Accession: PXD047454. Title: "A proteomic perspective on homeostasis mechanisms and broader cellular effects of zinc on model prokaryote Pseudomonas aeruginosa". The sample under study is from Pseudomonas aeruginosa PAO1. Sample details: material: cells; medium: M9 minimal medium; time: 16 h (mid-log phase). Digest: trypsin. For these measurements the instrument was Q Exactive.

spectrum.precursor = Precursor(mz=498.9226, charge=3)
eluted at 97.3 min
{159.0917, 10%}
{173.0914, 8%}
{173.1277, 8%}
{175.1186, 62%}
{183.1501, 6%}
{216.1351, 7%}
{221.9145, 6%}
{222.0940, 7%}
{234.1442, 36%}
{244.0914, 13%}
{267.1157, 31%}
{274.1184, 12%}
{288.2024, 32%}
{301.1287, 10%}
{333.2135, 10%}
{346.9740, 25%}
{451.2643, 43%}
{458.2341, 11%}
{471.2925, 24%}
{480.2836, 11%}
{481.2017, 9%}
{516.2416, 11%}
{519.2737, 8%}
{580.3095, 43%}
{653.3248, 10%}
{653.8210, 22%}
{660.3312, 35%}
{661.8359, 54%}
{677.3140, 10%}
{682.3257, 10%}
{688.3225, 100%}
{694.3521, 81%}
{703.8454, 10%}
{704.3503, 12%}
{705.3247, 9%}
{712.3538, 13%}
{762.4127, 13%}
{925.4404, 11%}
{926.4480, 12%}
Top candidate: ATTREEINEYLR, 99%
Mods: none
Matched intensity: 64%
Backbone bonds with an ion: 8 of 11
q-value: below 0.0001
Protein: Glyceraldehyde-3-phosphate dehydrogenase-like protein (gap2, Q02PG5)
Location: 371-382
Identified fragments: 175.1186: y1 | 288.2024: y2 | 451.2643: y3 | 580.3095: y4 | 694.3521: y5 | 661.8359: y10^2+ | 712.3538: y11^2+ | 173.0914: b2 | 688.3225: b6 | 458.2341: b8^2+ | 653.3248: y10-NH3^2+ | 703.8454: y11-NH3^2+ | 660.3312: a6 | 244.0914: internal NE | 516.2416: internal TREE | 704.3503: y11-NH3^2+ 13C